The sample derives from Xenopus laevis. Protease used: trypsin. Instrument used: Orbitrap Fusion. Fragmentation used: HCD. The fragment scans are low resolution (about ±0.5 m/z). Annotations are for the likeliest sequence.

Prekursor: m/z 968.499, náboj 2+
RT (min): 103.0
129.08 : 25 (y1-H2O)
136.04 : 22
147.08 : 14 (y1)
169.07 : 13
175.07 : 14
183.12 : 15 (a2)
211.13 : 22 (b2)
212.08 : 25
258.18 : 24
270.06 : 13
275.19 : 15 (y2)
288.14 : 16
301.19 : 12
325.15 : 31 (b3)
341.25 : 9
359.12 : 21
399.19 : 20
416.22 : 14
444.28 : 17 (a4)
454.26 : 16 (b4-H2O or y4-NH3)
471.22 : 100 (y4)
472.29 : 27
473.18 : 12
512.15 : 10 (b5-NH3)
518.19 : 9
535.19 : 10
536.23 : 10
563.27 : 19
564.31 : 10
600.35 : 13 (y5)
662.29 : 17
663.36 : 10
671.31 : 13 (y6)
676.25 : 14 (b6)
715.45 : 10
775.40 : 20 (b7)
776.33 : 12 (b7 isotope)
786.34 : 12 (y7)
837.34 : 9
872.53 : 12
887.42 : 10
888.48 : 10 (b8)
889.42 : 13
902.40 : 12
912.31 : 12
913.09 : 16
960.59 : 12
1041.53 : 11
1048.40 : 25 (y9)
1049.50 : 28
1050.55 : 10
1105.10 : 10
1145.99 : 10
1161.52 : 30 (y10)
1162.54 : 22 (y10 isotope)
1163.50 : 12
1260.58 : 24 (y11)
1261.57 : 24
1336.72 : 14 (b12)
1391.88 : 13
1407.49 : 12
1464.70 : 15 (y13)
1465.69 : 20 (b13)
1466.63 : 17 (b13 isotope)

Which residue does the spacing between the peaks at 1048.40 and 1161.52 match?
Gap of 113.12 observed, consistent with residue mass 113.08 for leucine or isoleucine (L/I).

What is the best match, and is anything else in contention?
LPNFGFVIFDDAEPVQK
ID confidence: 0.99

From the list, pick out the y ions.
y1, y2, y4, y5, y6, y7, y9, y10, y11 and y13.

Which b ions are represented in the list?
b2, b3, b6, b7, b8, b12 and b13.

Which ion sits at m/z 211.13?
Peak at m/z 211.13, assigned b2: the first 2 residues (LP), charge 1+.

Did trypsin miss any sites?
Missed cleavages: none.